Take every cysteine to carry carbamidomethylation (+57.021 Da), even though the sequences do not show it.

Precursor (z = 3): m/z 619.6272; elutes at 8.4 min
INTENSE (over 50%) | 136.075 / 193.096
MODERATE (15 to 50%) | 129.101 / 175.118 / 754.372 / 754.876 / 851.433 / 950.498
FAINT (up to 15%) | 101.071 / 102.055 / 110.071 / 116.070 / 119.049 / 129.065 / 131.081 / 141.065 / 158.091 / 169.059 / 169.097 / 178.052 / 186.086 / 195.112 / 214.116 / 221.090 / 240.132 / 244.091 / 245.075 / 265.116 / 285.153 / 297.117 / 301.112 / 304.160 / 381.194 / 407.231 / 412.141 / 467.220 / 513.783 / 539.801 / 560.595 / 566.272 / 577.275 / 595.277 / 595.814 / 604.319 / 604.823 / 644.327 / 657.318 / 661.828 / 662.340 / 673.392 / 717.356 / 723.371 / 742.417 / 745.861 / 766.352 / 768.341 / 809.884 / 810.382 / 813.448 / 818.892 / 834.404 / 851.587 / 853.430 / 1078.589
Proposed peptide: GYEGQDEKVQKQYER (prob. 99%)
PTMs: none
Precursor error: -5.5 ppm
Bond coverage: 12 of 14
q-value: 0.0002
Identified fragments: 101.071 is immonium Q, 102.055 is immonium E, 136.075 is immonium Y, 158.091 is y1-NH3, 175.118 is y1, 186.086 is GQ internal, 193.096 is a2, 221.090 is b2, 244.091 is QD internal, 245.075 is DE internal, 301.112 is GQD internal, 304.160 is y2, 467.220 is y3, 539.801 is y8 2+, 577.275 is y4-H2O, 595.277 is y4, 595.814 is y9-NH3 2+, 604.319 is y9 2+, 604.823 is y9 2+ M+1, 661.828 is y10 2+, 717.356 is y11-NH3 2+, 723.371 is y5, 745.861 is y12-NH3 2+, 754.372 is y12 2+, 754.876 is y12 2+ M+1, 809.884 is y13-H2O 2+, 810.382 is y13-NH3 2+, 818.892 is y13 2+, 834.404 is y6-NH3, 851.433 is y6, 950.498 is y7, 1078.589 is y8

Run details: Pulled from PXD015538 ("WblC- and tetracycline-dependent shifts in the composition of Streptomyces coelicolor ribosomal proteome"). Derived from Streptomyces coelicolor A3(2). YEME cultures treated with 0.25 µg/ml tetracycline for 2 h; 70S ribosomes purified by sucrose gradient, urea denatured, reduced, alkylated, trypsin digested, C18 cleaned; nanoLC C18 100 min gradient, Q Exactive HCD, label-free quantification in MaxQuant. The sample: strain: A3(2); material: 70S ribosome fraction; genotype: wild type; treatment: untreated. The digestion used trypsin. The instrument in this experiment was Q Exactive; ions were fragmented by HCD.